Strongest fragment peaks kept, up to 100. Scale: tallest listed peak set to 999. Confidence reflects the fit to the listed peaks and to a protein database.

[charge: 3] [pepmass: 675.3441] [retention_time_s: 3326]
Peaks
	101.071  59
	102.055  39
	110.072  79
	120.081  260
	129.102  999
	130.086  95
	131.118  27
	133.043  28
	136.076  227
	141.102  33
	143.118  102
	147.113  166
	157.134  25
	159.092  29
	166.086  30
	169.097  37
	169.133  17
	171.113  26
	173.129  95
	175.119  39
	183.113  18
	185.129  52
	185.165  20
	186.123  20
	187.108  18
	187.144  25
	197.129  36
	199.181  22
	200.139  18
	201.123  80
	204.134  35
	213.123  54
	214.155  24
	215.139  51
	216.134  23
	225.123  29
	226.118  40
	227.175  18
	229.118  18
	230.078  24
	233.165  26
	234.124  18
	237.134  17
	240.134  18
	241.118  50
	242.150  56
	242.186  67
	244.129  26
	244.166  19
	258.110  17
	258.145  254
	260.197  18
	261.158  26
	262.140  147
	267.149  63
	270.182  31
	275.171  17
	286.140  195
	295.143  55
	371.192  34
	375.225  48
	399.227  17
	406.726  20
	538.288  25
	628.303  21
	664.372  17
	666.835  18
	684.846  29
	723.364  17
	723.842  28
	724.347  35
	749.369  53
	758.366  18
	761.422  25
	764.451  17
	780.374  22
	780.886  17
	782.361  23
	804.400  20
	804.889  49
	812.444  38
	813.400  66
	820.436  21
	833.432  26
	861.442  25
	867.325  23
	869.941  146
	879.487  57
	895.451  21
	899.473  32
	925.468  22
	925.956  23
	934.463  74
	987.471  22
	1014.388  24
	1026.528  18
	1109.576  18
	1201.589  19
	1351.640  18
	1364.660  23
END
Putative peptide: [Carbamidomethyl]-VELQELNDRFANYIDK
Match probability: 85%
Close rivals: another sequence or form [15%]
Modified residues: carbamidomethylation on the N-terminus
Elemental formula: C89H138N24O30
Theoretical neutral mass: 2023.0011 Da
Precursor error: +4.6 ppm
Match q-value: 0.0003
Neutral mass: 2023.010 Da
Assigned peaks: 147.113 -> y1, 262.140 -> y2, 375.225 -> y3, 538.288 -> y4, 723.364 -> y6, 1026.528 -> y8, 628.303 -> y10++, 684.846 -> y11++, 749.369 -> y12++, 813.400 -> y13++, 869.941 -> y14++, 934.463 -> y15++, 286.140 -> b2, 399.227 -> b3, 130.086 -> y1-NH3, 244.129 -> y2-H2O, 804.400 -> y13-H2O++, 804.889 -> y13-NH3++, 925.956 -> y15-NH3++, 129.102 -> a1, 258.145 -> a2, 201.123 -> internal ID-CO, 214.155 -> internal LQ-CO, 229.118 -> internal ID, 230.078 -> internal ND, 242.150 -> internal LQ, 258.110 -> internal QE, 371.192 -> internal ELQ, 101.071 -> immonium Q, 102.055 -> immonium E, 120.081 -> immonium F, 136.076 -> immonium Y

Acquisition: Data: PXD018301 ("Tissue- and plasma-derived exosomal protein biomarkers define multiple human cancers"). Species listed for the study: Homo sapiens and Mus musculus. Proteolysis was carried out with trypsin. Fragmentation type: HCD.